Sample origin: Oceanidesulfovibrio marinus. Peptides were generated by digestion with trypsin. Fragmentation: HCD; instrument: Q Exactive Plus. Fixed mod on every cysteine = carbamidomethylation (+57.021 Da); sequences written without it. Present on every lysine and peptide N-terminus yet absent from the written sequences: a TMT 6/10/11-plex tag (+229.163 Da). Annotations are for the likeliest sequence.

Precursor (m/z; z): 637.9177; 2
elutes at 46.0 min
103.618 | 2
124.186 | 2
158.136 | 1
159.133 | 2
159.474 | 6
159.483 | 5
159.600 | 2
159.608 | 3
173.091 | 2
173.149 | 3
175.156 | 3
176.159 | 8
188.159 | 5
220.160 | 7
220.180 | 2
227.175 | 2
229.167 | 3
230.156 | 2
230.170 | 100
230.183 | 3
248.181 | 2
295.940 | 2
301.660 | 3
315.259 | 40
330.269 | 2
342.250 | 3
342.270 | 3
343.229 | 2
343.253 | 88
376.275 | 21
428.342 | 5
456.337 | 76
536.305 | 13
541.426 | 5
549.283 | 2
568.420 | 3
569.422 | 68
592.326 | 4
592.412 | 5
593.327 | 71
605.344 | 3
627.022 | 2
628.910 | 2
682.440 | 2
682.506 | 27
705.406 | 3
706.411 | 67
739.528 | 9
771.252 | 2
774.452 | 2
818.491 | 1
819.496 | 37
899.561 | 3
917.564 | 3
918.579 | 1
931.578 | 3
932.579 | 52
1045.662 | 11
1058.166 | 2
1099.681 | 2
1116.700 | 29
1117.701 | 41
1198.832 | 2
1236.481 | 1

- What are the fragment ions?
  230.170 tag ion | 343.253 b1 | 456.337 b2 | 593.327 y3 | 569.422 b3 | 706.411 y4 | 932.579 y6 | 315.259 a1 | 819.496 y5 | 682.506 b4 | 376.275 y1 | 536.305 y2 | 739.528 b5 | 541.426 a3 | 428.342 a2 | 899.561 b6 | 227.175 internal-LI | 628.910 precursor-H2O²⁺

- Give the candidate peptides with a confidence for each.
  ILIIGCK - 99%

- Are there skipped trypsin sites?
  None.

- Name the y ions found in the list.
  y1, y2, y3, y4, y5 and y6.